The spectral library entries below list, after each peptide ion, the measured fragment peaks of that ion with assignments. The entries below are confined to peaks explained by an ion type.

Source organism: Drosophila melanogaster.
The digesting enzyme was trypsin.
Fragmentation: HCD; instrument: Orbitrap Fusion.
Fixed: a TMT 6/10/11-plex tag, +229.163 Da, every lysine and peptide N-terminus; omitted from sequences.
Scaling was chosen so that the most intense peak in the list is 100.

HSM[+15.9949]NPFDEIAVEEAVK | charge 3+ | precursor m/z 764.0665
143.12 [6] [AV-CO internal]
171.11 [4] [AV internal]
185.13 [2] [IA internal]
201.12 [5] [VE-CO internal]
217.13 [11] [PF-CO internal]
229.12 [7] [VE internal]
230.17 [36] [cleaved tag]
241.08 [3] [EE-H2O internal]
245.08 [7] [DE internal]
245.13 [5] [PF internal]
259.09 [6] [EE internal]
300.16 [2] [AVE internal]
301.15 [4] [b3(2+)]
312.12 [3] [EEA-H2O internal]
330.13 [4] [EEA internal]
339.23 [4] [a1]
358.16 [6] [DEI internal]
358.17 [47] [b4(2+)]
360.16 [30] [PFD internal]
367.23 [18] [b1]
376.28 [100] [y1]
406.70 [28] [b5(2+)]
426.27 [2] [a2]
429.20 [5] [DEIA internal]
454.26 [11] [b2]
471.72 [3] [b6-NH3(2+)]
474.20 [5] [NPFD internal]
475.34 [65] [y2]
480.23 [9] [b6(2+)]
489.20 [16] [PFDE internal]
528.74 [3] [b7-H2O(2+)]
529.23 [12] [b7-NH3(2+)]
537.30 [5] [b3-CH4SO]
537.75 [97] [b7(2+)]
546.38 [60] [y3]
593.26 [5] [b8-H2O(2+)]
593.76 [7] [b8-NH3(2+)]
601.30 [15] [b3]
602.27 [89] [b8(2+)]
651.34 [27] [b4-CH4SO]
657.41 [8] [y4-H2O]
658.81 [8] [b9(2+)]
659.31 [11] [b9(2+)+i]
675.42 [48] [y4]
687.35 [6] [a4]
694.33 [6] [b10(2+)]
694.83 [7] [b10(2+)+i]
697.33 [2] [b4-H2O]
715.34 [76] [b4]
786.46 [10] [y5-H2O]
804.47 [51] [y5]
895.46 [3] [b6-CH4SO]
903.54 [28] [y6]
931.47 [2] [a6]
956.56 [2] [y7-H2O]
959.46 [7] [b6]
974.57 [24] [y7]
1010.49 [10] [b7-CH4SO]
1074.49 [11] [b7]
1087.66 [2] [y8]
1139.53 [8] [b8-CH4SO]
1203.53 [16] [b8]
1252.62 [2] [b9-CH4SO]
1316.62 [2] [b9]
1317.62 [2] [b9+i]
1323.65 [2] [b10-CH4SO]
1387.65 [2] [b10]
1388.66 [3] [b10+i]
Estimated confidence: 99%

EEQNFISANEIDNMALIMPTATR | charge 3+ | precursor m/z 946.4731
120.08 [25] [imm. F]
158.09 [4] [y1-NH3]
159.08 [5] [SA internal]
175.12 [20] [y1]
186.09 [4] [AN internal]
216.10 [3] [NE-CO internal]
226.08 [9] [NE-H2O internal]
230.08 [9] [DN internal]
230.17 [14] [cleaved tag]
244.09 [18] [NE internal]
246.09 [6] [NM internal]
252.13 [5] [PTA-H2O internal]
259.14 [4] [y2-NH3]
270.14 [5] [PTA internal]
273.12 [7] [SAN internal]
276.17 [4] [y2]
315.13 [7] [ANE internal]
317.13 [4] [NMA internal]
330.18 [5] [y3-NH3]
343.16 [5] [IDN internal]
347.20 [5] [y3]
357.18 [4] [NEI internal]
359.21 [10] [b1]
361.12 [9] [DNM internal]
371.19 [4] [PTAT internal]
402.16 [13] [SANE internal]
432.15 [5] [DNMA internal]
460.26 [3] [a2]
472.20 [4] [NEID internal]
488.26 [16] [b2]
527.29 [3] [y5-H2O]
528.28 [18] [y5-NH3]
545.30 [70] [y5]
588.32 [4] [a3]
616.31 [27] [b3]
658.33 [3] [y6-H2O]
659.32 [7] [y6-NH3]
676.34 [76] [y6]
702.36 [8] [a4]
730.36 [85] [b4]
789.43 [52] [y7]
849.43 [28] [a5]
877.43 [100] [b5]
902.51 [44] [y8]
962.51 [10] [a6]
973.49 [4] [b6-NH3]
973.55 [53] [y9]
990.51 [82] [b6]
1059.53 [12] [b7-H2O]
1077.54 [26] [b7]
1104.59 [10] [y10]
1130.57 [10] [b8-H2O]
1148.58 [16] [b8]
1218.63 [12] [y11]
1262.62 [10] [b9]
1316.64 [3] [y12-NH3]
1333.66 [18] [y12]
1391.66 [11] [b10]
1392.67 [13] [b10+i]
1446.74 [6] [y13]
Estimated confidence: 99%

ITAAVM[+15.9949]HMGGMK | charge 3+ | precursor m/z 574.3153
230.17 [19] [cleaved tag]
241.11 [2] [HM-CO internal]
257.11 [3] [M[+15.9949]H-CO internal]
269.11 [5] [HM internal]
285.10 [2] [M[+15.9949]H internal]
315.26 [4] [a1]
343.25 [8] [b1]
376.28 [16] [y1]
444.30 [6] [b2]
445.23 [10] [y6(2+)]
485.27 [6] [b7(2+)]
487.34 [2] [a3]
497.33 [1] [b3-H2O]
507.32 [7] [y2]
515.34 [21] [b3]
547.31 [2] [y3-NH3]
552.98 [11] [precursor-CH4SO(3+)]
558.38 [4] [a4]
564.34 [16] [y3]
586.38 [68] [b4]
621.36 [100] [y4]
657.45 [10] [a5]
685.45 [67] [b5]
752.40 [54] [y5]
768.48 [40] [b6-CH4SO]
832.48 [29] [b6]
889.46 [10] [y6]
972.50 [3] [y7-CH4SO]
Estimated confidence: 99%

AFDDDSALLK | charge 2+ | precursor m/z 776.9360
120.08 [2] [imm. F]
230.17 [100] [cleaved tag]
272.16 [2] [SAL internal]
273.21 [24] [a1]
274.10 [1] [DSA internal]
301.21 [42] [b1]
359.25 [1] [y1-NH3]
376.28 [70] [y1]
378.13 [1] [FDD internal]
387.19 [1] [DSAL internal]
389.13 [2] [DDSA internal]
420.28 [8] [a2]
448.28 [15] [b2]
489.36 [40] [y2]
493.16 [2] [FDDD internal]
563.30 [48] [b3]
602.44 [24] [y3]
673.48 [12] [y4]
678.33 [40] [b4]
742.50 [2] [y5-H2O]
760.51 [43] [y5]
767.93 [10] [precursor-H2O(2+)]
793.36 [59] [b5]
852.39 [5] [a6]
857.53 [2] [y6-H2O]
862.38 [5] [b6-H2O]
875.54 [23] [y6]
880.39 [25] [b6]
923.43 [16] [a7]
933.42 [9] [b7-H2O]
951.43 [47] [b7]
972.56 [2] [y7-H2O]
990.57 [20] [y7]
1036.52 [10] [a8]
1046.50 [2] [b8-H2O]
1064.51 [41] [b8]
1087.59 [1] [y8-H2O]
1105.59 [10] [y8]
1149.60 [3] [a9]
1159.58 [1] [b9-H2O]
1177.59 [19] [b9]
1252.66 [13] [y9]
Estimated confidence: 99%

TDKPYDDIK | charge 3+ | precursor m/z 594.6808
136.08 [4] [imm. Y]
230.17 [100] [cleaved tag]
303.22 [4] [a1]
331.22 [9] [b1]
376.28 [51] [y1]
402.25 [14] [b3(2+)]
446.24 [51] [b2]
489.36 [56] [y2]
491.18 [3] [PYDD internal]
589.83 [19] [b6(2+)]
604.39 [30] [y3]
647.34 [31] [b7(2+)]
647.84 [45] [b7(2+)+i]
668.90 [19] [y7(2+)]
703.88 [3] [b8(2+)]
719.41 [10] [y4]
726.41 [3] [y8(2+)]
726.91 [4] [y8(2+)+i]
733.41 [5] [DKPY internal]
803.50 [3] [b3]
882.48 [5] [y5]
979.53 [23] [y6]
980.53 [24] [y6+i]
1293.67 [3] [b7]
Estimated confidence: 99%